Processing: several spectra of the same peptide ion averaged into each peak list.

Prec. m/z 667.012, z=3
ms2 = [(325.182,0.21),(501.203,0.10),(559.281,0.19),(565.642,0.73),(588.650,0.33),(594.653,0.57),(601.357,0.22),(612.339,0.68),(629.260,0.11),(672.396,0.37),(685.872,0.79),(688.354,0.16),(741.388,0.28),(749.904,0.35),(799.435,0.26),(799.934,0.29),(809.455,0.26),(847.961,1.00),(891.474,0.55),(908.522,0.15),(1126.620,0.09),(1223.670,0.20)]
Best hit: GC(cam)SPVQFPAFVHALAELR, 99%
Modifications: carbamidomethylation on C2
Chemical formula: C91H139N25O24S
Backbone bonds with an ion: 11 of 17
Stretches of unproven order: G1-C2, A9-F10, L14-R18
Peaks accounted for: 847.961 (y15++); 685.872 (y12++); 565.642 (y15+++); 612.339 (y11++); 594.653 (y16+++); 891.474 (y16++); 672.396 (y6+); 749.904 (y13++); 799.934 (y14++ iso1); 741.388 (y13-NH3++); 799.435 (y14++); 809.455 (y7+); 601.357 (y5+); 325.182 (PVQ internal); 1223.670 (y11+); 908.522 (y8+); 629.260 (b6+); 501.203 (b5+); 1126.620 (y10+)

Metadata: Sample origin: Zea mays. Which fragmentation method? CID.